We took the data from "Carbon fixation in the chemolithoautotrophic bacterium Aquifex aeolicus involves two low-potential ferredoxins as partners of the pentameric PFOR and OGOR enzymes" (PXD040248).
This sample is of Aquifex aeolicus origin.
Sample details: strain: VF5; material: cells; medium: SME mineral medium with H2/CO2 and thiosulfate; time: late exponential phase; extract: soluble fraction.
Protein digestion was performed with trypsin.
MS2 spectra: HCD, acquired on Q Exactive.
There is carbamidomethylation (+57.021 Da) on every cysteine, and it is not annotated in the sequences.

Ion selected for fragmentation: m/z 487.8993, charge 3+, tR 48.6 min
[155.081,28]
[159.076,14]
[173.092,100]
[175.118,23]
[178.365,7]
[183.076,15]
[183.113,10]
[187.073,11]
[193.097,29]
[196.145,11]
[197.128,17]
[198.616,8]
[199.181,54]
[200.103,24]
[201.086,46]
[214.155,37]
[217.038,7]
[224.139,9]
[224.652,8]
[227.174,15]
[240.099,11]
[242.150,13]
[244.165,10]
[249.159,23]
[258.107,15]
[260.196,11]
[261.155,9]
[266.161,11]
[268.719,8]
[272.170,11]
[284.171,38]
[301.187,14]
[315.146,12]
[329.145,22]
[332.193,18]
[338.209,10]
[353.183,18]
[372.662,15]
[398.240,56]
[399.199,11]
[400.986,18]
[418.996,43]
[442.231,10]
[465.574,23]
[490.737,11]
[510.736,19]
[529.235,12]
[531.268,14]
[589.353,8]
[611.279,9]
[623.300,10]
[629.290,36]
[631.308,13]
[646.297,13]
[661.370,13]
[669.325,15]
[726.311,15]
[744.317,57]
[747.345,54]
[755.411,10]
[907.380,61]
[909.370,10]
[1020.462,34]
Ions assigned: {"173.09": "a2", "907.38": "y7", "744.32": "y6", "199.18": "internal IL-CO", "201.09": "b2", "284.17": "y2", "214.16": "internal QI-CO", "629.29": "y5", "1020.46": "y8", "200.10": "y3^2", "329.15": "b3", "510.74": "y8^2", "726.31": "y6-H2O", "183.08": "b2-H2O", "227.17": "internal IL", "258.11": "internal EQ", "372.66": "y6^2", "631.31": "y10^2", "242.15": "internal QI", "315.15": "y5^2", "399.20": "y3", "240.10": "internal EQ-H2O", "266.16": "y2-H2O", "442.23": "b4", "611.28": "y5-H2O"}
Ranking: {"AEQILYDTEDHK": "near certain"}
Elemental formula: C63H96N16O24
Monoisotopic mass: 1460.6783 Da
Intensity explained: 53%
Cleavages seen: 8 of 11
From protein: Metallo-beta-lactamase domain-containing protein (aq_990, O67114)
Precursor neutral mass: 1460.676 Da
Order not fixed by the main ion series: A1-E2, T8-E9, H11-K12